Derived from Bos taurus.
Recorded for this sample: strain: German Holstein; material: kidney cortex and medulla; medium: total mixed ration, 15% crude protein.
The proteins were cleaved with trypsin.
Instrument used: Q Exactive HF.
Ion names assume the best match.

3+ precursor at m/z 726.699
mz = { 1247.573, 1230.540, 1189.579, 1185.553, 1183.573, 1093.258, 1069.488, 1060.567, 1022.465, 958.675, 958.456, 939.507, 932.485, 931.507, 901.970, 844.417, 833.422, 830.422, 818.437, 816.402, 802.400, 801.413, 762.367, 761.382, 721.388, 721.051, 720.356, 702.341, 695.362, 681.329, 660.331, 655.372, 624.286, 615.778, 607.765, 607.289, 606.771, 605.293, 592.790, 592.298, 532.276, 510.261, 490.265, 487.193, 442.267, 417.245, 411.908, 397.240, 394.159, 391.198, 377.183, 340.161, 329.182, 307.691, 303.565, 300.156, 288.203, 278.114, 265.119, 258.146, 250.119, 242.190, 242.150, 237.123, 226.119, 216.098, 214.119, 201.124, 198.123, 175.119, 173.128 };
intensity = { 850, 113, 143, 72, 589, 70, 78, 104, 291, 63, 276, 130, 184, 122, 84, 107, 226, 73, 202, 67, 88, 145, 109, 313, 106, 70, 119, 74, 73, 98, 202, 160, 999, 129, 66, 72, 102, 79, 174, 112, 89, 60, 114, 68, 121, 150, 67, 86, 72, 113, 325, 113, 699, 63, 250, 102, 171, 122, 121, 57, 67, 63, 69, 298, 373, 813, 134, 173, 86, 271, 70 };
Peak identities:
175.12,y(1) +R
288.20,y(2) +L
417.25,y(3) +E
532.28,y(4) +D
660.33,y(5) +Q
761.38,y(6) +T
1022.47,y(8) +NM[Oxidation]
1247.57,y(10) +PQ
624.29,y(10)^2
762.37,y(12)^2 +YL
216.10,b(2) +TN
329.18,b(3) +L
442.27,b(4) +I
655.37,b(6) +VN
818.44,b(7) +Y
844.42,y(7)-CH4SO
958.46,y(8)-CH4SO
1183.57,y(10)-CH4SO
1230.54,y(10)-NH3
615.78,y(10)-NH3^2
801.41,b(7)-NH3
198.12,internal PQ-CO
214.12,internal VN
226.12,internal PQ
250.12,internal NY-CO
278.11,internal NY
340.16,internal PQN
377.18,internal VNY
391.20,internal NYL
490.27,internal IVNY
Candidate peptides:
1) TNLIVNYLPQNM[Oxidation]TQDELR | 0.99
Modifications: oxidation on M12
Elemental formula: C93H152N26O32S
Monoisotopic mass: 2177.0787 Da
Intensity explained: 66%
Backbone bonds with an ion: 13 of 17
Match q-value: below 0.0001
Taxon: Bos taurus